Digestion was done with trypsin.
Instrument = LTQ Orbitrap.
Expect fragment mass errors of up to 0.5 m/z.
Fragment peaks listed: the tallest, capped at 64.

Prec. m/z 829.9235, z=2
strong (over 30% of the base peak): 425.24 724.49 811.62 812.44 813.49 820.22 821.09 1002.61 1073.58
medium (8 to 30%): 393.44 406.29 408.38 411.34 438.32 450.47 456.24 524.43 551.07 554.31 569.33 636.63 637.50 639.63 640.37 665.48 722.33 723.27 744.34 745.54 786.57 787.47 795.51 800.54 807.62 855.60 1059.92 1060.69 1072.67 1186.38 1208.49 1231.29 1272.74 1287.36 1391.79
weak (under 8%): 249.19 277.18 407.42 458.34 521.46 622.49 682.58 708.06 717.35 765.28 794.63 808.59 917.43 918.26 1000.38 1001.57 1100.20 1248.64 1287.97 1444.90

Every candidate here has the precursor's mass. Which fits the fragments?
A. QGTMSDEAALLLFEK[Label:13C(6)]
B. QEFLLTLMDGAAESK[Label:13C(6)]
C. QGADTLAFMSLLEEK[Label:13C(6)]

Chosen: C (QGADTLAFMSLLEEK[Label:13C(6)]).

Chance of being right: 99%
Assignments:
mz,ion
411.34,y3
456.24,b5-17
524.43,y4
569.33,b6-17
640.37,b7-17
724.49,y6
786.57,b8-18
787.47,b8-17
821.09,precursor-18^2
855.60,y7
917.43,b9-18
1002.61,y8
1073.58,y9
1248.64,b12
1287.97,y11